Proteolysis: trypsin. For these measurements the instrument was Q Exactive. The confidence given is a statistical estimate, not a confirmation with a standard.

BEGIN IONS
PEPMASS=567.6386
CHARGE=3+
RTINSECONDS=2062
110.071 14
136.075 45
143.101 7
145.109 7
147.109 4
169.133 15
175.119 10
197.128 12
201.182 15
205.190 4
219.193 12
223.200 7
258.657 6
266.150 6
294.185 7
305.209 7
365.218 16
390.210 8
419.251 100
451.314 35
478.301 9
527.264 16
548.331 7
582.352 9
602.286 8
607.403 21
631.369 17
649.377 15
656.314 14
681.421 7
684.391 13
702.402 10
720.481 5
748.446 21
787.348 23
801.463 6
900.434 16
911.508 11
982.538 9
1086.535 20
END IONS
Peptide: [iTRAQ8plex]-NPVSVLMEHSQR [99%]
Elemental formula: C65[13C]7H121N22[15N]O22S
Theoretical neutral mass: 1699.8982 Da
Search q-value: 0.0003
Neutral mass: 1699.894 Da
Peak assignments: 110.071 (imm. H), 169.133 (internal-PV-CO), 175.119 (y1), 197.128 (internal-PV), 305.209 (intact tag), 390.210 (y3), 419.251 (b1), 527.264 (y4), 656.314 (y5), 684.391 (b4-H2O), 702.402 (b4), 787.348 (y6), 801.463 (b5), 900.434 (y7), 1086.535 (y9)